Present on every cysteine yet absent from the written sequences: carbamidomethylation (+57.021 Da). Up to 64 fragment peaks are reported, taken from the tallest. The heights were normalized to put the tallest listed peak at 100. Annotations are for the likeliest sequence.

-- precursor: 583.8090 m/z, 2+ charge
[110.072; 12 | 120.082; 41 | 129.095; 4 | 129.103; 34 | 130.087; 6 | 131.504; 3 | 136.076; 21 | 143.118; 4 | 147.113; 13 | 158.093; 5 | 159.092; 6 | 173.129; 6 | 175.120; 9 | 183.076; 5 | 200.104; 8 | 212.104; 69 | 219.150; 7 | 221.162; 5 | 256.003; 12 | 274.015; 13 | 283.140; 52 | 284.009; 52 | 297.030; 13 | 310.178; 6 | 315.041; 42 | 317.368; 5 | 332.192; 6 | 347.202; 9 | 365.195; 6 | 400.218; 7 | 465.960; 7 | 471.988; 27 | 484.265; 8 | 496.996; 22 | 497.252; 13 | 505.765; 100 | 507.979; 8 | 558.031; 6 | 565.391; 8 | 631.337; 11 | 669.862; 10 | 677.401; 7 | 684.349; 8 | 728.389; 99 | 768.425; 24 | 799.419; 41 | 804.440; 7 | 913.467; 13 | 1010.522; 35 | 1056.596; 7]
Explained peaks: 175.120: y1 | 347.202: y3 | 484.265: y4 | 631.337: y5 | 728.389: y6 | 799.419: y7 | 400.218: y7++ | 913.467: y8 | 1010.522: y9 | 505.765: y9++ | 158.093: y1-NH3 | 497.252: y9-NH3++ | 129.103: a2 | 212.104: int(PN) | 283.140: int(PNA) | 110.072: immonium H | 120.082: immonium F
Putative IDs:
1) GVPNAPFHTAR: 0.99
Chemical formula: C52H79N17O14
Protein: Tartrate-resistant acid phosphatase type 5 (ACP5, P13686)
Residues: 36-46
Protein's organism: Homo sapiens

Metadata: Sample from Homo sapiens. Fragmentation type: HCD.